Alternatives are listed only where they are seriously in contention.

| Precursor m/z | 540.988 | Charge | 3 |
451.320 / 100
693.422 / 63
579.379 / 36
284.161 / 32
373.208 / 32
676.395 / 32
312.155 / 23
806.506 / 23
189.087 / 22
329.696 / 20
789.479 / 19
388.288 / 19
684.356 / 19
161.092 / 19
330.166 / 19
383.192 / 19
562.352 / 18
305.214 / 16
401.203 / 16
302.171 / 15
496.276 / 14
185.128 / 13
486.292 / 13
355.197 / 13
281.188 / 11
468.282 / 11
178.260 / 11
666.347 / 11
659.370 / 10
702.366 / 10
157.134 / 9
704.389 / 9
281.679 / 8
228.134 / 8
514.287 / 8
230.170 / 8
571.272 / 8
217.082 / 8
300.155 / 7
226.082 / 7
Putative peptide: TSIAIDTIINQK[+304.2071], probability 99%
Modifications: a TMTpro tag on K12
Calculated monoisotopic mass: 1619.9419 Da
Explained intensity: 80%
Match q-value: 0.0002
Organism: Mus musculus
Measured neutral mass: 1619.942 Da
Stretches of unproven order: T1-S2, D6-T7
Fragment ions: int IA-CO 157.134, a2+ 161.092, int IA 185.128, b2+ 189.087, int DT 217.082, int IN 228.134, y2-NH3++ 281.679, b3-H2O+ 284.161, int AID 300.155, b3+ 302.171, cleaved tag 305.214, int IDT-H2O 312.155, int IDT 330.166, b4-H2O+ 355.197, b4+ 373.208, int AIDT 401.203, y1+ 451.320, b5-H2O+ 468.282, b5+ 486.292, y2-NH3+ 562.352, y2+ 579.379, y3-NH3+ 676.395, b7-H2O+ 684.356, y3+ 693.422, b7+ 702.366, y4-NH3+ 789.479, y4+ 806.506

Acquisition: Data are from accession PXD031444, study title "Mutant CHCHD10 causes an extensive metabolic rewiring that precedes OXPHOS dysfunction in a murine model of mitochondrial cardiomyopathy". The sample was obtained from Mus musculus. Sample details: material: heart. Digestion: trypsin. Spectra were recorded on Orbitrap Fusion Lumos using HCD fragmentation.